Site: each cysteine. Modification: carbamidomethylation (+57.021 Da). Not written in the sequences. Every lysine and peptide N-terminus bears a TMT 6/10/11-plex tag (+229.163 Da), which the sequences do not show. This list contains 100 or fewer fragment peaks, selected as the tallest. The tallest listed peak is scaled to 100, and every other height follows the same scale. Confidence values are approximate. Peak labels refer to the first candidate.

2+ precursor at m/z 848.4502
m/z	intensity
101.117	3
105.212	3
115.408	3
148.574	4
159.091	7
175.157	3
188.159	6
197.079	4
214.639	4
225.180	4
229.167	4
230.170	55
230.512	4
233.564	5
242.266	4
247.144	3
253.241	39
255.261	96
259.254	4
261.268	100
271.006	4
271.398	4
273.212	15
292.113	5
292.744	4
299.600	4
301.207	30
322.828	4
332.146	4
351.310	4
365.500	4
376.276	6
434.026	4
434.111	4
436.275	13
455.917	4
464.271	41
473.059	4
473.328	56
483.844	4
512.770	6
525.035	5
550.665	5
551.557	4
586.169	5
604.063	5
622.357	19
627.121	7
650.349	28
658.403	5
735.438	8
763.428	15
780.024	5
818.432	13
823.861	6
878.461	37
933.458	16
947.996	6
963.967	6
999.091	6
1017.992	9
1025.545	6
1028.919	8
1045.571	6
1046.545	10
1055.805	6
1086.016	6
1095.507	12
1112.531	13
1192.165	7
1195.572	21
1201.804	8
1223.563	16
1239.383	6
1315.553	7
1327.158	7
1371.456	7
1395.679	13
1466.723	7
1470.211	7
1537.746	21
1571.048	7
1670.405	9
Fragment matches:
  159.091 imm W
  230.170 cleaved tag
  273.212 a1
  301.207 b1
  376.276 y1
  436.275 a2
  464.271 b2
  473.328 y2
  622.357 a3
  650.349 b3
  658.403 y4
  735.438 a4
  763.428 b4
  818.432 y5
  878.461 b5
  933.458 y6
  1046.545 y7
  1095.507 b7
  1195.572 a8
  1223.563 b8
  1395.679 y9
Match: AYWIDCGQPK
Probability correct: 99%
Mods: only the fixed ones | Formula: C72[13C]8H120N16[15N]2O20S | Error: +0.1 ppm | Share of listed intensity explained: 44% | Cleavages seen: 9 of 9 | Order not shown by the fragments: none

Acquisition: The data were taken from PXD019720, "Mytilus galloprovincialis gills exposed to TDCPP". The sample is from Mytilus galloprovincialis. Mediterranean mussels were exposed for 7 and 28 days to seawater (control), an acetone solvent control, or 10 µg/L of the flame retardant TDCPP, and their gill proteomes were compared. Gill protein pools from the six treatments were labelled with TMT 6-plex, with one pool per treatment in each of three multiplexed experiments. Each experiment was split into eight high-pH reversed-phase fractions. The protein sample was treated with trypsin for digestion. Measured on LTQ Orbitrap Elite.